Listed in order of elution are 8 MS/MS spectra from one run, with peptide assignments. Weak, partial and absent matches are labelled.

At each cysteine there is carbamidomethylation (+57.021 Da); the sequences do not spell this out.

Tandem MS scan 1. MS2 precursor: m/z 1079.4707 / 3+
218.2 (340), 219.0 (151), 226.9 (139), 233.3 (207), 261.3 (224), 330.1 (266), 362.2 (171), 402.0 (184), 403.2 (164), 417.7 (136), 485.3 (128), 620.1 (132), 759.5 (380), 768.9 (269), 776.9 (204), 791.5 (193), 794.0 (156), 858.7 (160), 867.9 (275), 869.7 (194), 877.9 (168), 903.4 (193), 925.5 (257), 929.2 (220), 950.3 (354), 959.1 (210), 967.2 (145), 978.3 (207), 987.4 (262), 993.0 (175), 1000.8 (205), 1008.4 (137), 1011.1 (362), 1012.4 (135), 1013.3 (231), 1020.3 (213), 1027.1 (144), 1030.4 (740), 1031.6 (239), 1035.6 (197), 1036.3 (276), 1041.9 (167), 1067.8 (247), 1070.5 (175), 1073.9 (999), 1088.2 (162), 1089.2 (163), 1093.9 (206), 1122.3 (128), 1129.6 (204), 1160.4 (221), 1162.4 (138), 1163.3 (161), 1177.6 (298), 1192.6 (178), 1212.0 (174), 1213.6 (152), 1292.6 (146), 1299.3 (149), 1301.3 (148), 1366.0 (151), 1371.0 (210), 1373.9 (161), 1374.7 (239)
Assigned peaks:
- prec-H2O+++, 1073.9
- b18++, 925.5
- b14-H2O+, 1374.7
- y2+ or b2+, 261.3
- a2+, 233.3
- y9+, 1000.8
- y10+, 1129.6
- b7+, 791.5
- b8-NH3+, 903.4
- y28+++ or b28+++, 993.0
- b23++, 1212.0
- y3+, 362.2
- y26++, 1373.9
- y15++, 858.7
- y14++, 794.0
Top hit: FLETN[Deamidated]GKEGAGASEEEKAEEEADEEGHTEL
Chance of being right: 25%
Next best: none found

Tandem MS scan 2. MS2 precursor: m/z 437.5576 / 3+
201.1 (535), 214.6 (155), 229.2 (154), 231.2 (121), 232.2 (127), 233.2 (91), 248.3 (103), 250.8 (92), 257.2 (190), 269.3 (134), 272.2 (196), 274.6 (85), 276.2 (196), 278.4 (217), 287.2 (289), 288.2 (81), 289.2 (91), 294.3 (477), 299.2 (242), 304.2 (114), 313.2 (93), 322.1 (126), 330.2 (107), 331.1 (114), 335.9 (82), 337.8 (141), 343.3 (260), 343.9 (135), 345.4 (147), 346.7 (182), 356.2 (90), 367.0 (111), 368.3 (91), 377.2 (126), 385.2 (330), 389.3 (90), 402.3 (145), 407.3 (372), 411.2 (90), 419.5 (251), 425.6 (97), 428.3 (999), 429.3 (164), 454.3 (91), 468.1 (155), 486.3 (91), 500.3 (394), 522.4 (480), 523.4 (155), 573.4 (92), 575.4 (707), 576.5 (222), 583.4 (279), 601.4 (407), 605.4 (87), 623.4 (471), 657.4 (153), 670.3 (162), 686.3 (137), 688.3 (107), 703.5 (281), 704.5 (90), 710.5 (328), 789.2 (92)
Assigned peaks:
- a2+, 201.1
- y4+, 522.4
- y2+, 294.3
- y5+, 623.4
- b5+, 601.4
- b4+, 500.3
- y3+, 407.3
- b3+, 385.2
- y6+, 710.5
- y2-H2O+, 276.2
- y4+ iso1, 523.4
- b2+, 229.2
- b6+, 688.3
- b4++, 250.8
- b3-NH3+, 368.3
- y3-H2O+, 389.3
Top hit: DLRN[Deamidated]TSTDLFK
Chance of being right: 95%
Next best: DLR[Deamidated]NTSTDLFK (5%)
Too few site-determining ions to place the modification firmly.

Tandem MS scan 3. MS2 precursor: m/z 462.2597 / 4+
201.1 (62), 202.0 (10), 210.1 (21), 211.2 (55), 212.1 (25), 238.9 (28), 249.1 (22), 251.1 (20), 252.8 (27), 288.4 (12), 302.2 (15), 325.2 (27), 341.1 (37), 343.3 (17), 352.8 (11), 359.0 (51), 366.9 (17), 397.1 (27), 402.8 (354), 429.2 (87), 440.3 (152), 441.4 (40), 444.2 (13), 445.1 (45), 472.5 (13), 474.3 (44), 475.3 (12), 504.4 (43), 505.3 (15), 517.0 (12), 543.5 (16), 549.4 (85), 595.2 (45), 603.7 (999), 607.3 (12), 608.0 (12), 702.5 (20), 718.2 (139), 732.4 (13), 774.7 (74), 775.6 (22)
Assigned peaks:
- y9++, 603.7
- y9+++, 402.8
- y11++, 718.2
- y13+++, 549.4
- y12++, 774.7
- b2+, 201.1
- y3+, 474.3
- y5+, 702.5
- y3+ iso1, 475.3
Top hit: VTPINDPRLHVEWLR with an M+1 precursor
Chance of being right: 99%
Next best: none found

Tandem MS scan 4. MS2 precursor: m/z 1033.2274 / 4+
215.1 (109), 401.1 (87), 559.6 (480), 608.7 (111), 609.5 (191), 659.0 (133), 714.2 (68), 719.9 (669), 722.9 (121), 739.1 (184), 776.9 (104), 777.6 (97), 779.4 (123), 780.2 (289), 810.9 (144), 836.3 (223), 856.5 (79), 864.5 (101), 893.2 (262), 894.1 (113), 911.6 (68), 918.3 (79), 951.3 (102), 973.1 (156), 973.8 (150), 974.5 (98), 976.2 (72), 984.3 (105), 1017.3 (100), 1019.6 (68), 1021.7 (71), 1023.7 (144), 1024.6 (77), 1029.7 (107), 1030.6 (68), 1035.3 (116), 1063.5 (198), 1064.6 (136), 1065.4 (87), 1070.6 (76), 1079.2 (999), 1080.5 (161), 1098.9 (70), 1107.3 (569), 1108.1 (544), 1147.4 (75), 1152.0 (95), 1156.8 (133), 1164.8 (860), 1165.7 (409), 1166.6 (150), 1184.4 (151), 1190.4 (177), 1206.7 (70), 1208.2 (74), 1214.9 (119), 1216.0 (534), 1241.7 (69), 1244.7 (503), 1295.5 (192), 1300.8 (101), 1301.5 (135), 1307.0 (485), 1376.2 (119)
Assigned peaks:
- y19++, 1079.2
- y21++, 1164.8
- y19+++, 719.9
- y20++, 1107.3
- y14++, 780.2
- b8+, 1063.5
- y23++, 1295.5
- y11++, 609.5
- y20+++, 739.1
- y17++, 973.8
- b8+ iso1, 1064.6
- y12++, 659.0
- y13++, 722.9
- y22++, 1214.9
- b2+, 215.1
- y21+++, 776.9
- b3+, 401.1
- b9-NH3+, 1147.4
Top hit: TLWYDRDITGCCCTNGPNCNLNQVVPRPPINN[Deamidated]PGR
Chance of being right: 30%
Next best: TLWYDRDITGCCCTNGPNCNLNQVVPRPPIN[Deamidated]NPGR (30%); TLWYDRDITGCCCTN[Deamidated]GPNCNLNQVVPRPPINNPGR (10%); TLWYDRDITGCCCTNGPN[Deamidated]CNLNQVVPRPPINNPGR (10%)
Too few site-determining ions to place the modification firmly.

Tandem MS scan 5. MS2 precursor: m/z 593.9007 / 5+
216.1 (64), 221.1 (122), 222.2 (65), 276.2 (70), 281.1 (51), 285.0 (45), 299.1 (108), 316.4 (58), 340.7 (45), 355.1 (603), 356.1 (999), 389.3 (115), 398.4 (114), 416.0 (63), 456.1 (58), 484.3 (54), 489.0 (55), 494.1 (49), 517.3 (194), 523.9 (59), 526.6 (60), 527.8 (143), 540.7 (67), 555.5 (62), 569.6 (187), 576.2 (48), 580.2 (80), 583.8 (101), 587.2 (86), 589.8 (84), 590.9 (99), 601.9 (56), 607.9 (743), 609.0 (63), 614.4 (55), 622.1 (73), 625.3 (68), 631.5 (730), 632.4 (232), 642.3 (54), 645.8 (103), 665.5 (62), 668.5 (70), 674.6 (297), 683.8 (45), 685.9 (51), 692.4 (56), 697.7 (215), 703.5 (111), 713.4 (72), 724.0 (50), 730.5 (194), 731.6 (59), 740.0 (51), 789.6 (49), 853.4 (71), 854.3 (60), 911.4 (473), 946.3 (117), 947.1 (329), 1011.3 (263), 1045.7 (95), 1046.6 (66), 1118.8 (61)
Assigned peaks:
- b16+++, 607.9
- y5+, 631.5
- b16++, 911.4
- b18+++, 674.6
- b18++, 1011.3
- y5+ iso1, 632.4
- y4+, 517.3
- y6+, 730.5
- b15+++, 569.6
- b17++, 946.3
- y3+, 389.3
- b7++, 398.4
- b19+++, 703.5
- b19-H2O++, 1045.7
- y6-NH3+, 713.4
- b20++, 1118.8
- y6+ iso1, 731.6
- y5++, 316.4
- y5-NH3+, 614.4
- b9++, 484.3
Top hit: GRLHSEN[Deamidated]GDLVRQLEDAESQVNQLTR
Chance of being right: 90%
Next best: none found

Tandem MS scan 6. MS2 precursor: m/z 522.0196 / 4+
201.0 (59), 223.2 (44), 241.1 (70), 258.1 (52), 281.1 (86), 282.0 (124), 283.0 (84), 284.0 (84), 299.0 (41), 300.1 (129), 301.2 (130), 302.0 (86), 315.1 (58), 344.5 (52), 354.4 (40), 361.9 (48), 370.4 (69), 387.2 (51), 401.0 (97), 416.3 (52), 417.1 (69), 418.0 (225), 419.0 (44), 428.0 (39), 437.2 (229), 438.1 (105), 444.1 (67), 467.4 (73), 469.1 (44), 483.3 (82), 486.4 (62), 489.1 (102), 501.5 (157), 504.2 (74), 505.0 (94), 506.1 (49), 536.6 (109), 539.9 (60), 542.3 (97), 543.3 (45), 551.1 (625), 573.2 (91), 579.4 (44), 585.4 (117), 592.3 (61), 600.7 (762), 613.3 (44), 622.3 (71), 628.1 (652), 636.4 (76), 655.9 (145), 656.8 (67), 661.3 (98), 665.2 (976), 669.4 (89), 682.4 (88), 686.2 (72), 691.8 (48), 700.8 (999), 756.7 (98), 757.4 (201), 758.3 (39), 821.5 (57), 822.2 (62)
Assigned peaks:
- y12++, 700.8
- y11++, 665.2
- y10++, 600.7
- y9++, 551.1
- b7+, 757.4
- y8++, 501.5
- y13++, 756.7
- b5+, 573.2
- b6+, 686.2
- b4+, 444.1
- b3+, 315.1
- y14++, 821.5
- b7+ iso1, 758.3
Top hit: N[Deamidated]AQEELAEVVEGLRRENK
Chance of being right: 70%
Next best: NAQ[Deamidated]EELAEVVEGLRRENK (10%); NAQEELAEVVEGLRREN[Deamidated]K (10%)
Too few site-determining ions to place the modification firmly.

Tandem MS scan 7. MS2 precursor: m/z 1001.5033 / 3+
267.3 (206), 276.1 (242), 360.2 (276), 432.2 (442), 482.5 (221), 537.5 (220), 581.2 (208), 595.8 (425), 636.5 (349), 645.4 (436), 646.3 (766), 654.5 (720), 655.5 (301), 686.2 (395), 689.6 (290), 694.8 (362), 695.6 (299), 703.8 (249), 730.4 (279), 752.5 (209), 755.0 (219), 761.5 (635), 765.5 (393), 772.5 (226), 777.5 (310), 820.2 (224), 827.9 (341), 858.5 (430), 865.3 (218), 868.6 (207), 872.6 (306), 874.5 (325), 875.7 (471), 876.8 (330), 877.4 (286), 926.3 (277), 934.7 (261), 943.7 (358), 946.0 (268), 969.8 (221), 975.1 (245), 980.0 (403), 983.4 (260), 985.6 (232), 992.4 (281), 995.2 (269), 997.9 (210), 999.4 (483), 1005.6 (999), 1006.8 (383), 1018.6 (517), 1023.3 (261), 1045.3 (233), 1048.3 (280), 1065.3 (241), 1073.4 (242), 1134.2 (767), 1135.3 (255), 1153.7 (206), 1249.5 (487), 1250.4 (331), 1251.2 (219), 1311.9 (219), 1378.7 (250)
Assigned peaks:
- y9+, 1005.6
- y6+, 646.3
- b11++, 654.5
- y7+, 761.5
- y11+, 1249.5
- b17++, 999.4
- y4+, 432.2
- b6+, 765.5
- y9+ iso1, 1006.8
- y11+ iso1, 1250.4
- y8+, 874.5
- b13++, 777.5
- y12++, 689.6
- b15++, 877.4
- b8+, 992.4
- prec-H2O+++, 995.2
- b16++, 934.7
- a12+, 1378.7
- b12++, 703.8
- y2+, 276.1
- y23++, 1311.9
- b2+, 267.3
Top hit: EHLEKQVQVDTVFAQDEMIDTIGVTR with an M+1 precursor
Chance of being right: 98%
Next best: none found

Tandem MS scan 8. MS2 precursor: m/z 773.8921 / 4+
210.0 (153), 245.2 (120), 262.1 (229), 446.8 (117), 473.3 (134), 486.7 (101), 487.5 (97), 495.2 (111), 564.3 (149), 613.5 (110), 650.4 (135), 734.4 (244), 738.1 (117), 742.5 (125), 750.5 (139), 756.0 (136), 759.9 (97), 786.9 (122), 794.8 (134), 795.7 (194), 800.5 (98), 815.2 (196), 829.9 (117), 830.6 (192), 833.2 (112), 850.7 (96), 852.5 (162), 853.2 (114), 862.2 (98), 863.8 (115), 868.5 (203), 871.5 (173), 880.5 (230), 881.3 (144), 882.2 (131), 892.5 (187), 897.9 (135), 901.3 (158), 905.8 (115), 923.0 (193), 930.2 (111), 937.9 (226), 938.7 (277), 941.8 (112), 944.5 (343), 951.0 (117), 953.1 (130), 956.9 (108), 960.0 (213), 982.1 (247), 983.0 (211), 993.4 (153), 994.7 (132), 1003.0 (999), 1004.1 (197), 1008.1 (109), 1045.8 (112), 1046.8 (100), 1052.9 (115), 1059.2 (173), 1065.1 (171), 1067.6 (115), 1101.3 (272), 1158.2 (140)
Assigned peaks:
- y17++, 1003.0
- y24+++, 944.5
- y15++, 880.5
- b2+, 262.1
- y16++, 937.9
- y13++, 795.7
- b7+, 892.5
- b18++, 1065.1
- y5+, 650.4
- b7++, 446.8
- b8++, 495.2
Top hit: FNVECKNPVEDGILRIEDLEAFLNEK with an M+1 precursor
Chance of being right: 99%
Next best: none found

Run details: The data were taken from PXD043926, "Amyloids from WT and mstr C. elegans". The material is from Caenorhabditis elegans. Conditions of this sample: strain: N2; genotype: wild type; material: whole worms; time: young adult; extract: amyloid enrichment (water-recovered, NaCl-precipitated insoluble fraction). The protease here was trypsin. Precursors were fragmented using HCD; instrument: Orbitrap Fusion Lumos. Low-resolution MS/MS; allow 0.5 m/z on fragment masses.